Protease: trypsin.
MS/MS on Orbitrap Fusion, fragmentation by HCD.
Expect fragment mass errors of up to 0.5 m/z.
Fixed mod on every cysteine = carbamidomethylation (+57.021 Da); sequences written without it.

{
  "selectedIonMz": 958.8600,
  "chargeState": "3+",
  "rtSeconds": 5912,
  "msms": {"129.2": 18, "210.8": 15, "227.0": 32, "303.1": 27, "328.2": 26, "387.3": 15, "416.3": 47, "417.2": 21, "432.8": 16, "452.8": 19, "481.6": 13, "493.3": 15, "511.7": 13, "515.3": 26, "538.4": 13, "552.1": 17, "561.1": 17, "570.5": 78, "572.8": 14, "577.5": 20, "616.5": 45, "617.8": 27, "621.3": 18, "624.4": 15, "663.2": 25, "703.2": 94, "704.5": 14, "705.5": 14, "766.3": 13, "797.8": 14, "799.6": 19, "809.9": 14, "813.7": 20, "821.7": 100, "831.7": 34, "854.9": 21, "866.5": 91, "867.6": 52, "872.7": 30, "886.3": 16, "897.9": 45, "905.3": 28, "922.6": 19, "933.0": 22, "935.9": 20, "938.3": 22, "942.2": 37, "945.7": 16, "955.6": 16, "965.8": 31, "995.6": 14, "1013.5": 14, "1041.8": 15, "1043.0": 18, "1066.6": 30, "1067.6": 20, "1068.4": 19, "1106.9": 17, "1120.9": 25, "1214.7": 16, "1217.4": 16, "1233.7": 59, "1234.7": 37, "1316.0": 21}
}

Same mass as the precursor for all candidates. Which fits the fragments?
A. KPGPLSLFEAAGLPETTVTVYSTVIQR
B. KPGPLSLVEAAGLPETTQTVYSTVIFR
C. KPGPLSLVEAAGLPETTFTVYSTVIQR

Option C: KPGPLSLVEAAGLPETTFTVYSTVIQR. Matched b and y ion counts: 12 for A, 11 for B and 19 for C.

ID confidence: 99%
Matched peaks: 303.1 y2 | 416.3 y3 | 515.3 y4 | 616.5 y5 | 703.2 y6 | 866.5 y7 | 965.8 y8 | 1066.6 y9 | 821.7 y14^2 | 942.2 y17^2 | 493.3 b5 | 561.1 b12^2 | 1233.7 b13 | 831.7 b17^2 | 905.3 b18^2 | 955.6 b19^2 | 867.6 y7 iso1 | 1067.6 y9 iso1 | 1234.7 b13 iso1